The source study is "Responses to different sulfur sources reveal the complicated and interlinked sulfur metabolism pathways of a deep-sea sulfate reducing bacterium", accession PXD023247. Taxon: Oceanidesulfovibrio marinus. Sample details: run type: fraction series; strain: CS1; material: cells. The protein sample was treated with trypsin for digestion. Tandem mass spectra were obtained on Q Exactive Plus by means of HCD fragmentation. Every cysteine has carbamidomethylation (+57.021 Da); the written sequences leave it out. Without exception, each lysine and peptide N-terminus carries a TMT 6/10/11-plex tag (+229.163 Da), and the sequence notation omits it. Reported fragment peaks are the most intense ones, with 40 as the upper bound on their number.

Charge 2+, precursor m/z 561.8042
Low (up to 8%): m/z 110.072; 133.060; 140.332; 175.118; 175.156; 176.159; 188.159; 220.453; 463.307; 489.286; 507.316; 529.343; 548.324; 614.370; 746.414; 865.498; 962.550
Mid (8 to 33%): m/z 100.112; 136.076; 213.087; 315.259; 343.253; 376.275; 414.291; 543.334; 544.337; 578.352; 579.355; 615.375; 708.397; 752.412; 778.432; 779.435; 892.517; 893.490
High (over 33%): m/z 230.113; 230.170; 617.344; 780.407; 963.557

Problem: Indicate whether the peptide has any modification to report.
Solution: No, nothing to report.

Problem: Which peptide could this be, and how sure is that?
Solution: SATQYLPN, near certain

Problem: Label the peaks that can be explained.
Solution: 133.06 = y(1), 136.08 = imm(Y), 213.09 = y(2)-NH3, 230.11 = y(2), 230.17 = cleaved tag, 489.29 = b(3), 617.34 = b(4), 752.41 = a(5), 780.41 = b(5), 865.50 = a(6), 893.49 = b(6)

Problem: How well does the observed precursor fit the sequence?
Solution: Calculation gives m/z 561.8033, hence an error of +1.7 ppm.